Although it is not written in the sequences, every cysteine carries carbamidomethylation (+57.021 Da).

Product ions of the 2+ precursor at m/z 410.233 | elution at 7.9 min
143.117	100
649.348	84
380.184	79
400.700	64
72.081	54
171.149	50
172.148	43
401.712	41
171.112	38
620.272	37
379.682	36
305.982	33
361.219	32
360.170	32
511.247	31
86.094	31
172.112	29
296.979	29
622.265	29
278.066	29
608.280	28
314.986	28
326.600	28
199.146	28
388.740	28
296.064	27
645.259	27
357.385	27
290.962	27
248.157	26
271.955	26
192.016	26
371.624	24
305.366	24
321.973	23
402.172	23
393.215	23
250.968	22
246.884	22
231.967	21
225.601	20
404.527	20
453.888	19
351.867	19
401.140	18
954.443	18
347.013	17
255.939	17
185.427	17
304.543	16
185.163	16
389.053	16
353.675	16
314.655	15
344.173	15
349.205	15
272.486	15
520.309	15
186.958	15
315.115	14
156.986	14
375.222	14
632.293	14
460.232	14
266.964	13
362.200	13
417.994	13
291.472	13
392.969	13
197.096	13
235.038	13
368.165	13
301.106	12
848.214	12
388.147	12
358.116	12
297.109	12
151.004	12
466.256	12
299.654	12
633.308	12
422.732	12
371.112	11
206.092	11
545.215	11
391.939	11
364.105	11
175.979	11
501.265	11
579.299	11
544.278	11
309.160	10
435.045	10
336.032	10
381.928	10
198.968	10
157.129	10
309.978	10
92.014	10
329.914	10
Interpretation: GIEK[+43.0058]TTK
Probability: 0.40
Other candidates: another sequence or form 0.60
Measured neutral mass: 818.451 Da
Assigned peaks: 86.094 immonium L/I, 143.117 a2, 171.112 b2, 248.157 y2, 349.205 y3, 401.712 precursor-NH3²⁺, 520.309 y4, 649.348 y5

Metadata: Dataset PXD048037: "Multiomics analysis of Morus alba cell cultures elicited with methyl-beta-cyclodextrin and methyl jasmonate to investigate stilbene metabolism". The sample under study is from Morus alba. The digest was prepared with trypsin. Spectra from 6550 iFunnel Q-TOF LC/MS, fragmentation method CID.